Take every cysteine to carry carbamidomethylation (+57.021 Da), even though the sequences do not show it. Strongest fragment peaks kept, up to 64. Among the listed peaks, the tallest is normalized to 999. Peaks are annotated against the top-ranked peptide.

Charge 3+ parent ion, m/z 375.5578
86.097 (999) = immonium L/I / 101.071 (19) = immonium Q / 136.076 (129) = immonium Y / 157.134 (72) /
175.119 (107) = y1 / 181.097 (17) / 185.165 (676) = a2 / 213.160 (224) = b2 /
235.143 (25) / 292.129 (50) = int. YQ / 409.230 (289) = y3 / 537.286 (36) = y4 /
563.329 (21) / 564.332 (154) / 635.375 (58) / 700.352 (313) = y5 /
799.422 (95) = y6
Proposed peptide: LVIVYQPHR
Conf.: near certain, 99%
Modifications: none | Elemental formula: C53H85N15O12 | Precursor mass error: +1.2 ppm | Intensity explained: 89% | Cleavages seen: 6 of 8 | Protein: UDP-N-acetylmuramate--L-alanine ligase (murC, Q88N75) | Protein positions: 367-375 | Species: Pseudomonas putida

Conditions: The sample comes from Pseudomonas putida KT2440. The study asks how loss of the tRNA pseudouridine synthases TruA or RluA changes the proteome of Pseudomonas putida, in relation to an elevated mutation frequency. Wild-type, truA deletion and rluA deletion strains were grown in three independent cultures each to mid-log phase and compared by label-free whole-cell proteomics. Sample conditions: strain: PaW85 (KT2440 isogenic); material: whole cells; genotype: truA deletion; medium: M9 glucose + casamino acids; time: mid-log phase. The proteins were cleaved with trypsin. The mass spectrometer used for acquisition was LTQ Orbitrap XL.